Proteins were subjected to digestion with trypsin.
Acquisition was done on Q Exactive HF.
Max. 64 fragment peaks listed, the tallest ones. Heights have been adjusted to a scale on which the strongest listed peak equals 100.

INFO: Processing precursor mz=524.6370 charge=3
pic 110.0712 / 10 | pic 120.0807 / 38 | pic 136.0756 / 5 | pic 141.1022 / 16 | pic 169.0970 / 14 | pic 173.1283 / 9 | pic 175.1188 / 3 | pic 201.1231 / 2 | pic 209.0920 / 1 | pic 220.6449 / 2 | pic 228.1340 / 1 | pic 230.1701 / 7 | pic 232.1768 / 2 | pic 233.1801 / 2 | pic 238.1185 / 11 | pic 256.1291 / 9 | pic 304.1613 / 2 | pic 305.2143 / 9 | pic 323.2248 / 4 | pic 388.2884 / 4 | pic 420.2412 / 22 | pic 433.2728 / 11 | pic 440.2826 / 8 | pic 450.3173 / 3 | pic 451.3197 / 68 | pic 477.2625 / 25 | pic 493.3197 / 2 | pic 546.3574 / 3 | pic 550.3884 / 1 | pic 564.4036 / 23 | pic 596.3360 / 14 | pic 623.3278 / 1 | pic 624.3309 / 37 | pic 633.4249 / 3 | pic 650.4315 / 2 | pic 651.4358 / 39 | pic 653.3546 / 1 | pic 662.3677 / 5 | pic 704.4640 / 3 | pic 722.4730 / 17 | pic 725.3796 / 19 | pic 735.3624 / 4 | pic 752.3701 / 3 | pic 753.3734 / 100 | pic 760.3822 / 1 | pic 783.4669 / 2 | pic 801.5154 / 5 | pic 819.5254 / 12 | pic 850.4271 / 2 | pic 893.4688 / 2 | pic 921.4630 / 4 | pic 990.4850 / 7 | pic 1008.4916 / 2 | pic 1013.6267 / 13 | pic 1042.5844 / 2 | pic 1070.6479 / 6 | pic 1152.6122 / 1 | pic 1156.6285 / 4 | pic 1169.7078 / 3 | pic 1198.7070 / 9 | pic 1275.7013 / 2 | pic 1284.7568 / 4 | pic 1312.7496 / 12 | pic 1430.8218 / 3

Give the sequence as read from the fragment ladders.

The precursor has m/z 524.6370 and charge 3+, which gives a neutral mass of 1570.889 Da.

y ladder (C-terminus first), start = water + proton (19.018):
y1 451.3197: +432.3019 = K(+304.21)
y2 564.4036: +113.0839 = L/I
y3 651.4358: +87.0322 = S
y4 722.4730: +71.0372 = A
y5 819.5254: +97.0524 = P
Remaining mass between the last y ion and MH+: 752.37 = a stretch that the mass alone does not identify

Here is the b series, read from the N-terminus and starting from a proton (1.007):
b1 420.2412: +419.2339 = perhaps D, after taking off the terminal +304.21
b2 477.2625: +57.0213 = G
b3 624.3309: +147.0684 = F
b4 753.3734: +129.0425 = E
b5 850.4271: +97.0537 = P
b6 921.4630: +71.0359 = A
b7 1008.4916: +87.0286 = S
From the final b ion to the full peptide (MH+, water subtracted): 545.39 = a gap that could be K(+304.21) + L/I

Together the steps give [419.2339]GFEPASLK[TMTpro], with each open stretch written as its mass. Each L may be isoleucine.

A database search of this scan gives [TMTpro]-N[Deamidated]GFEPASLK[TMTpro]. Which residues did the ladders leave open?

419.2339 = [TMTpro]-N[Deamidated] (calculated 419.234)
The peptide's calculated mass is 1570.885 Da.

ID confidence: high, 99%
Peak assignments: F immonium at 120.0807, internal PA-CO at 141.1022, internal PA at 169.0970, internal SL-CO at 173.1283, internal SL at 201.1231, internal PAS-H2O at 238.1185, internal PAS at 256.1291, cleaved tag at 305.2143, b1 at 420.2412, y1 at 451.3197, b2 at 477.2625, y2 at 564.4036, a3 at 596.3360, b3 at 624.3309, y3-H2O at 633.4249, y3 at 651.4358, y4-H2O at 704.4640, y4 at 722.4730, a4 at 725.3796, b4-H2O at 735.3624, b4 at 753.3734, y5-H2O at 801.5154, y5 at 819.5254, b5 at 850.4271, a6 at 893.4688, b6 at 921.4630, b7-H2O at 990.4850, b7 at 1008.4916